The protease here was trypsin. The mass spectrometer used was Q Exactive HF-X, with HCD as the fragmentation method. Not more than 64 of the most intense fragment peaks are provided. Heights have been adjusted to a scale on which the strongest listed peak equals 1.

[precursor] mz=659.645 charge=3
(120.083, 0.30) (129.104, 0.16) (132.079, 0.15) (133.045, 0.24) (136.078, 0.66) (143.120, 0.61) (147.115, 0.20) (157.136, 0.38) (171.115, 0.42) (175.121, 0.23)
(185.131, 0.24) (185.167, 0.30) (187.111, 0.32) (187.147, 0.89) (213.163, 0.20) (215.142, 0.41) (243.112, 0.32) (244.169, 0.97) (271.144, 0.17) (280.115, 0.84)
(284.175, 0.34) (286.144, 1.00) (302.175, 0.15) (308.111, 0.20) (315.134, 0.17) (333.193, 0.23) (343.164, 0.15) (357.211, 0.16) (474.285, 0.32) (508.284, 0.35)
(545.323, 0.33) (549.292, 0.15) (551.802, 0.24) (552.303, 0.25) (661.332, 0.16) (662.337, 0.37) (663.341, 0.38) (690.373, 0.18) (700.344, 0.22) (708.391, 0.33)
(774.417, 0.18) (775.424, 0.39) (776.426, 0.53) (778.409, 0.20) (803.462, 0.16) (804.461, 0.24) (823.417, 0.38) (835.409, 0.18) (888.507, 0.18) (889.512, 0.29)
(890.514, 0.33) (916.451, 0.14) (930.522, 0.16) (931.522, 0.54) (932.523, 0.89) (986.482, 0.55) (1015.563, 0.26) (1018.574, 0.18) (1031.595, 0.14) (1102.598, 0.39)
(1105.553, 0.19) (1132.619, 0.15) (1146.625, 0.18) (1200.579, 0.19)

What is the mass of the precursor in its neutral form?
Taking the proton mass 1.00728 off the m/z and then multiplying by 3 gives 1975.913 Da.

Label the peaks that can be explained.
280.12 is a2; 136.08 is imm. Y; 986.48 is y9; 823.42 is y8; 708.39 is y7; 545.32 is y6; 243.11 is internal AGGG; 474.29 is y5; 120.08 is imm. F; 133.05 is a1; 175.12 is y1; 700.34 is y13++; 308.11 is b2; 1200.58 is y11; 835.41 is y16++; 315.13 is internal AQD; 271.14 is internal NGV; 343.16 is internal QDV

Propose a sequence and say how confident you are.
C(+57.02)FNGVAQDVYDYAGGGKR, near certain

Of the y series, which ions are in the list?
y1, y5, y6, y7, y8, y9, y11, y13 and y16.

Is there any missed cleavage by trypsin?
Missed after K17; count 1.

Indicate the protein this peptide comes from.
asparaginase (MX635_12990, A0AAW8RE66, Carnobacterium divergens), residues 266 to 283 (shared; other genes: 1).